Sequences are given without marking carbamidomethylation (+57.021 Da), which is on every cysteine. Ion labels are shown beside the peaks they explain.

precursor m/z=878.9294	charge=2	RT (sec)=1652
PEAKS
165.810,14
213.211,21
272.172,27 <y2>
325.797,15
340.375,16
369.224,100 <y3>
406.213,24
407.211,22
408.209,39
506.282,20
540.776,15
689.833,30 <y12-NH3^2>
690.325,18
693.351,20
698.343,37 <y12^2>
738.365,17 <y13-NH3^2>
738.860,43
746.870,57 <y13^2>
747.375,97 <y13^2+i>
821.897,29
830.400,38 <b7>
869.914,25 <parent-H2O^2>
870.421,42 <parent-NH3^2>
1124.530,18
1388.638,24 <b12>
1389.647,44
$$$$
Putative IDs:
  YTPPPHHSGREEPRP: 90%
Elemental formula: C77H113N25O23; Calculated mass: 1755.8441 Da; Precursor error: +0.1 ppm; Bond coverage: 5 of 14; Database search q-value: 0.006; Taxon: Mus musculus; Order not shown by the fragments: Y1-T2, P4-H7, S8-E12, R14-P15

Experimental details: The sample was sourced from Mus musculus. Peptides were generated by digestion with trypsin.